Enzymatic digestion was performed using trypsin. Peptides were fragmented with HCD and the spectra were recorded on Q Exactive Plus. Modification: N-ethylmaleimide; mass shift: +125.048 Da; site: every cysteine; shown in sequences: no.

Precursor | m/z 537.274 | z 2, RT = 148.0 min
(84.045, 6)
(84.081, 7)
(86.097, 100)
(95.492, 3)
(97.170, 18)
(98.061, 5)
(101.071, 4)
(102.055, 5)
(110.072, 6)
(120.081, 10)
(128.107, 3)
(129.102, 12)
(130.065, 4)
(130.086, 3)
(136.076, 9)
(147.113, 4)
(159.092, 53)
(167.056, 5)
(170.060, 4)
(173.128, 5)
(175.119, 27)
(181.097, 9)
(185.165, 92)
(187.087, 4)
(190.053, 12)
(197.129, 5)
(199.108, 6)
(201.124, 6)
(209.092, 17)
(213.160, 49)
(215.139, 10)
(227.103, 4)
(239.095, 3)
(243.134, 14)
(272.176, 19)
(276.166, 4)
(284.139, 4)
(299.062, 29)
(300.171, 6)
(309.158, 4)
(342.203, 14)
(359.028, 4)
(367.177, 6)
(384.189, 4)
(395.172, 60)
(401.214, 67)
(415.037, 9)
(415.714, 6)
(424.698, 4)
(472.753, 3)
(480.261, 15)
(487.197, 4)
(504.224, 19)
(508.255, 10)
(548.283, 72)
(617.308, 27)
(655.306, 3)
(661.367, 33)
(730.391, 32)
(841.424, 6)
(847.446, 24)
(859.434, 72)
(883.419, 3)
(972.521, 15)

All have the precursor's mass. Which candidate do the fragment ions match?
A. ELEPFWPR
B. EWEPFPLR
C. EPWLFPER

C, namely EPWLFPER.

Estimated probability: 99%
Fragment annotation:
86.097  immonium L/I
548.283  y4
401.214  y3
395.172  b3-H2O
159.092  immonium W
661.367  y5
175.119  y1
847.446  y6
272.176  int(WL-CO)
209.092  b2-H2O
120.081  immonium F
508.255  b4-H2O
300.171  int(WL)
199.108  a2
415.714  y6-NH3(2+)
84.045  immonium E-H2O
102.055  a1
384.189  y3-NH3
227.103  b2
284.139  int(PW)
472.753  y7(2+)